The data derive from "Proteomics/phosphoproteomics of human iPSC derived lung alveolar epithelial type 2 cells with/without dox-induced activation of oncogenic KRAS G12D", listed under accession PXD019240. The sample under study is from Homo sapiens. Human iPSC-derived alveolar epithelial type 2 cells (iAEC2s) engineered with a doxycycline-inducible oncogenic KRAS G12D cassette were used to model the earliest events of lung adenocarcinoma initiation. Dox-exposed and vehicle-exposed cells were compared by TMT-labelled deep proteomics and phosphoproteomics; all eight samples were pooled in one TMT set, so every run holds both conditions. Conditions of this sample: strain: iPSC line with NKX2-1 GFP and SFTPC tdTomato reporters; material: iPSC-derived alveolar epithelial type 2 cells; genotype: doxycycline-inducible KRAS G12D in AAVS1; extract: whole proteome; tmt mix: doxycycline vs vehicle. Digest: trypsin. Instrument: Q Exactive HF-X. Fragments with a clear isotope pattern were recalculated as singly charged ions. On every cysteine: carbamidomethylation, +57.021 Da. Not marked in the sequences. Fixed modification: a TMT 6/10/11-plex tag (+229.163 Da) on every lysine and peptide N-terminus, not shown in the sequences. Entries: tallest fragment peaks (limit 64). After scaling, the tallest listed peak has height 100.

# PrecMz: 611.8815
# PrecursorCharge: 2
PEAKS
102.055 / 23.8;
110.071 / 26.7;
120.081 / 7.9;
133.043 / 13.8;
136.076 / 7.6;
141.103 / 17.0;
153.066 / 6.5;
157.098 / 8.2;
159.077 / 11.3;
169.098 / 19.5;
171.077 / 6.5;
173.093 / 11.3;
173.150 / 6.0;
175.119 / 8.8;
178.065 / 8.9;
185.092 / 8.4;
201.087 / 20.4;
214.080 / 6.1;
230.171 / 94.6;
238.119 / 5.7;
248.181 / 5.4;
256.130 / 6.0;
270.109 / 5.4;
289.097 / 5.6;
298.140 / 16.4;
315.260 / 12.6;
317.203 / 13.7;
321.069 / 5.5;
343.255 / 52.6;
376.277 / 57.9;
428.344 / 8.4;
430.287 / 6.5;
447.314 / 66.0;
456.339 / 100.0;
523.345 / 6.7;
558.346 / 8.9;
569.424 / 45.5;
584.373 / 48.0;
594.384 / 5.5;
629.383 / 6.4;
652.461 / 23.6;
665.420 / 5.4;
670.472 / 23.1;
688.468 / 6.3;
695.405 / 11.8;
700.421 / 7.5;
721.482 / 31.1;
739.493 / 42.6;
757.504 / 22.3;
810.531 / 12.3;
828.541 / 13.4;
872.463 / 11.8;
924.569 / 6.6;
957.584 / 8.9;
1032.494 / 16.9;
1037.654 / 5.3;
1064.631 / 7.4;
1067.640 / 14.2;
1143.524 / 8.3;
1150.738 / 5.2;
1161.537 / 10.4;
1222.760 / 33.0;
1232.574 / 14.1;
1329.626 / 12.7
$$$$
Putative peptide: SIQAAFK
Reliability: highly likely, 90%
Mods: only the fixed ones
Intensity explained: 22%
Backbone bonds with an ion: 6 of 6
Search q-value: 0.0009
Taxon: Homo sapiens
Observed mass: 1221.748 Da
Residues whose order the peaks leave open: none
Peak labels: intact tag at 230.171; y1 at 376.277; precursor at 1222.760; b1 at 317.203; b3 at 558.346; imm(F) at 120.081; b5 at 700.421; y2 at 523.345; b2 at 430.287; b4 at 629.383; y3 at 594.384; y4 at 665.420